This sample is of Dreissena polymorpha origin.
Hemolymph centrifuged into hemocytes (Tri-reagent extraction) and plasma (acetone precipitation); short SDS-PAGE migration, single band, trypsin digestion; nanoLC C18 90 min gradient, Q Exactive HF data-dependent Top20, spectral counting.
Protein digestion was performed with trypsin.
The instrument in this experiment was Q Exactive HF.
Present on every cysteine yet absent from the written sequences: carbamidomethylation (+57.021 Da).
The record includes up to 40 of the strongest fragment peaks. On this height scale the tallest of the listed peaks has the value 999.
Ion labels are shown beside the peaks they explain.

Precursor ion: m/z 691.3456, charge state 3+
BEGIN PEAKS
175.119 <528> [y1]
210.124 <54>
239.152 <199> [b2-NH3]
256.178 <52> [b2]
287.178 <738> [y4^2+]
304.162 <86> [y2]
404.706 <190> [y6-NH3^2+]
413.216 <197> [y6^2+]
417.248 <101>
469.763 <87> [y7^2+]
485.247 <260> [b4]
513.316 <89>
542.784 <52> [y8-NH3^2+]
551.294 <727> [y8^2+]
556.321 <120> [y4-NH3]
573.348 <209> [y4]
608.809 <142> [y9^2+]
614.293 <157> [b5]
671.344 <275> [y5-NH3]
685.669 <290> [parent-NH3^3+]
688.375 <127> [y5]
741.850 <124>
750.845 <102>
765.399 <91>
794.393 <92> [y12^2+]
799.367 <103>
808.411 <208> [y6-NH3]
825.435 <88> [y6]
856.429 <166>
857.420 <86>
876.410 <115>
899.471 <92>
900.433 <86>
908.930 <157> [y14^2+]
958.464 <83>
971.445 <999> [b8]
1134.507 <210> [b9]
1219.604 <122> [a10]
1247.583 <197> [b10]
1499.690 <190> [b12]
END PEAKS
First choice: VRNDELEDYLHDIRER
Estimated probability: 99%
Modifications: none | Cleavages seen: 11 of 15 | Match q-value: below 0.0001 | From protein: Myosin motor domain-containing protein (DPMN_026642, A0A9D4RDQ0) | Position in protein: 808-823 | Precursor neutral mass: 2071.015 Da